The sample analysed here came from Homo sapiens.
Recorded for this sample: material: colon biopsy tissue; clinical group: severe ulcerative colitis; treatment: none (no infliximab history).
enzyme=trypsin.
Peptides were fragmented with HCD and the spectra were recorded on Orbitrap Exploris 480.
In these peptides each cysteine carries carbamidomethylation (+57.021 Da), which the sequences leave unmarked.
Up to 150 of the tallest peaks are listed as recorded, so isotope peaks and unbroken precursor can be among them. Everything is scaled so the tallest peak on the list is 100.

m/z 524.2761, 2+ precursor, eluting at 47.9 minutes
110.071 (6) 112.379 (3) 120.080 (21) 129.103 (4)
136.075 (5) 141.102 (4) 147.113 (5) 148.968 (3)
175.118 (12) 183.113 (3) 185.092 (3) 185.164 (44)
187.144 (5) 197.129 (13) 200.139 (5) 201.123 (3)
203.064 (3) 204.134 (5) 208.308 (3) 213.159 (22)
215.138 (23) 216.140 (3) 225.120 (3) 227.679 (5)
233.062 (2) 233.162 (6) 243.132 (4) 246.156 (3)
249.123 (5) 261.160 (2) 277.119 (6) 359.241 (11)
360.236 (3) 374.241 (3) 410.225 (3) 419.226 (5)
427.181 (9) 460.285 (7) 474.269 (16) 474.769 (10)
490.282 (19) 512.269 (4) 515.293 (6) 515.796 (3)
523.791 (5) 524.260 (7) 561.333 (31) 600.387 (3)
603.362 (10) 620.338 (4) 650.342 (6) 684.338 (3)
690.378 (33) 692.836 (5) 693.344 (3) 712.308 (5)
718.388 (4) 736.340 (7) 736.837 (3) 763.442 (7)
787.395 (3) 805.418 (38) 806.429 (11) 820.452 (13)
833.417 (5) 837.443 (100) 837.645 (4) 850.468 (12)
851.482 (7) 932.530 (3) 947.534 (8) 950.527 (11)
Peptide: EISDLMLAR
Chance of being right: 99%
Chemical formula: C44H78N12O15S
Mass error: -5.1 ppm
Backbone bonds with an ion: 7 of 8
Stretches of unproven order: E1-I2
Fragment annotation: y1 at 175.118 | a2 at 215.138 | a2 13C at 216.140 | b2-H2O at 225.120 | b2 at 243.132 | y2 at 246.156 | y3 at 359.241 | b4-H2O at 427.181 | y4 at 490.282 | y5 at 603.362 | y6 at 718.388 | y7 at 805.418